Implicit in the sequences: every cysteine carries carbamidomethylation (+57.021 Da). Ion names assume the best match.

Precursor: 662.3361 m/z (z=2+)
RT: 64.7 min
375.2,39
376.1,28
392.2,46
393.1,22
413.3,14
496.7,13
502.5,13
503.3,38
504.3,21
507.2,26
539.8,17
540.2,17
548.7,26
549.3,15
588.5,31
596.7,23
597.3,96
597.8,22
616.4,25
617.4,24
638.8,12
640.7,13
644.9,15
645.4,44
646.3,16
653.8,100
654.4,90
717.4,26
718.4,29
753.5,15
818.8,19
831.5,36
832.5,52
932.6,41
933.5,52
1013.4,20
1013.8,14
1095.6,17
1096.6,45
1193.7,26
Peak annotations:
ion	m/z
y3 +TVR	375.2
y4 +Q	503.3
y5 +L	616.4
y6 +T	717.4
y7 +N	831.5
y8 +T	932.6
y9 +Y	1095.6
y10 2+ +P	597.3
b3 +MPY	392.2
precursor-H2O 2+	653.8
Shortlist: {"MPYTNTLQTVR": "confident"}
Modified residues: none
Theoretical neutral mass: 1322.6653 Da
Mass error: -5.8 ppm
Matched intensity: 38%
Bond coverage: 8 of 10
Organism: Prymnesium parvum
Order not shown by the fragments: T9-R11

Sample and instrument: In terms of species, the sample is from Prymnesium parvum. The sample was digested using trypsin. Fragmentation was carried out by CID, with Orbitrap Fusion as the instrument. Fragment tolerance: 0.5 m/z.